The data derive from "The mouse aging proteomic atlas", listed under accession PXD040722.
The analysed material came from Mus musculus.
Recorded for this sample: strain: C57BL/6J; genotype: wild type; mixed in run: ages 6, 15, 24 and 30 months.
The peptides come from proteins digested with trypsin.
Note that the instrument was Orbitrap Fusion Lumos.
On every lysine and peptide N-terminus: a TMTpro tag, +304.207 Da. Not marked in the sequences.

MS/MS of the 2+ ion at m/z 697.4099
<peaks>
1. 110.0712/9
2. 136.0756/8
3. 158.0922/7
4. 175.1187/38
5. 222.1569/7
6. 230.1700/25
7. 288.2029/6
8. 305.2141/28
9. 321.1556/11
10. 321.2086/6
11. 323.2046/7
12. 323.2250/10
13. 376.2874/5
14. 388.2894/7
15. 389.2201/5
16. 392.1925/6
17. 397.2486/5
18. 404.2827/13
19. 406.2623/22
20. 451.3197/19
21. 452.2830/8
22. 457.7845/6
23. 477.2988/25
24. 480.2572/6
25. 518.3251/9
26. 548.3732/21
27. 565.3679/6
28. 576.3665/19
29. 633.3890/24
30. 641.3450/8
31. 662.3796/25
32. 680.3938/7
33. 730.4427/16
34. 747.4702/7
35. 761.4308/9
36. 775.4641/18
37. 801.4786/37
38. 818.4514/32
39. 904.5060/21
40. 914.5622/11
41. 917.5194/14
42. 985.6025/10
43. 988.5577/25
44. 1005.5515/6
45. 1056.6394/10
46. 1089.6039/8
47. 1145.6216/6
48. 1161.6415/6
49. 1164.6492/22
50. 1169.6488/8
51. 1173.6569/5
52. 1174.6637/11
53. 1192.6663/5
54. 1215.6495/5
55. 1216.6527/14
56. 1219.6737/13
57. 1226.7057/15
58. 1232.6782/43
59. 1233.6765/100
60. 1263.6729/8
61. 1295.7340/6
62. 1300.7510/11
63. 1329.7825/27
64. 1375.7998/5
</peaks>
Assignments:
ion	m/z
immonium Y	136.0756
y1-NH3	158.0922
y1	175.1187
intact tag	305.2141
y2-NH3	321.1556
y3-NH3	392.1925
b1	406.2623
b2	477.2988
y4	480.2572
a3	548.3732
b3	576.3665
b4	633.3890
b5	730.4427
y7	761.4308
b6	801.4786
y8	818.4514
b7	914.5622
y9	917.5194
b8	985.6025
y10	988.5577
b9	1056.6394
Proposed sequence: TAVGPALAAYR
Confidence in the match: 99%
Error: +0.2 ppm
Matched intensity: 40%
Bond coverage: 10 of 10
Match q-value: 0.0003
Source protein: CCN family member 2 (Ccn2, P29268)
Protein positions: 172-182
Measured neutral mass: 1392.805 Da